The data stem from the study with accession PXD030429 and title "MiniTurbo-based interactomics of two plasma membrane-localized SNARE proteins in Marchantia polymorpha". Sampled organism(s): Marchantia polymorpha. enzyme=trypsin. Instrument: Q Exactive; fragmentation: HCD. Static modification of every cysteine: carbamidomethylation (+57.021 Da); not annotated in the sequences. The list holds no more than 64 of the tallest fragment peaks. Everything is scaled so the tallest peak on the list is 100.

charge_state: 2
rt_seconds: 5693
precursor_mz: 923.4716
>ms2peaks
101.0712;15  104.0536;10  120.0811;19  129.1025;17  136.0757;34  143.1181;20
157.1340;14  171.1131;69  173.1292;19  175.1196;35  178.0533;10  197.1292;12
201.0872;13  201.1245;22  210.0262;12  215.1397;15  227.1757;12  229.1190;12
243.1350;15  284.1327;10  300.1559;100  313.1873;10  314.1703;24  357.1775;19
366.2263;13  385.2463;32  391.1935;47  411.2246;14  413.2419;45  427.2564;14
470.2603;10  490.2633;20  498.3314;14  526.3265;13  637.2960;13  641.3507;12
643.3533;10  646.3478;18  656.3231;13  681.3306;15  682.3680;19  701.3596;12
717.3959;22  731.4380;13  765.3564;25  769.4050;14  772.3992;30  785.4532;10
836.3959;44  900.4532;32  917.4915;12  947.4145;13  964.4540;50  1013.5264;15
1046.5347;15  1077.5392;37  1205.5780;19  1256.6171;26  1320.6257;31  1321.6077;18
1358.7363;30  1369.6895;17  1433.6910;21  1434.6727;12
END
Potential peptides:
1. VAEILDQLQAQM(+15.99)VSER | confident
Mods: oxidation on M12
Elemental formula: C77H132N22O28S
Calculated mass: 1844.9302 Da
Mass error: -0.8 ppm
Bonds covered: 13 of 15
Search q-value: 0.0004
Protein match: SH3 domain-containing protein (Mp_7g18190, A0AAF6C106)
Precursor neutral mass: 1844.929 Da
Order not fixed by the main ion series: V1-A2, S14-E15
Interpreted peaks: {"b3+": 300.1559, "b2+": 171.1131, "y8+": 964.4540, "y3+": 391.1935, "b4+": 413.2419, "y7+": 836.3959, "y9+": 1077.5392, "y1+": 175.1196, "a4+": 385.2463, "y8-CH4SO+": 900.4532, "y11+": 1320.6257, "y7-CH4SO+": 772.3992, "y11-CH4SO+": 1256.6171, "y6+": 765.3564, "int(AEI)": 314.1703, "int(LD-CO)": 201.1245, "y4+": 490.2633, "a2+": 143.1181, "int(LDQ)": 357.1775, "imm. Q": 101.0712, "int(EI)": 243.1350, "int(EI-CO)": 215.1397, "int(AEIL)": 427.2564, "a5+": 498.3314, "b7+": 769.4050, "y5+": 637.2960, "int(AE)": 201.0872, "b5+": 526.3265, "int(LD)": 229.1190, "y6-CH4SO+": 701.3596, "int(IL)": 227.1757, "b6+": 641.3507, "imm. M": 104.0536, "int(LQA)": 313.1873, "int(ILDQ)": 470.2603}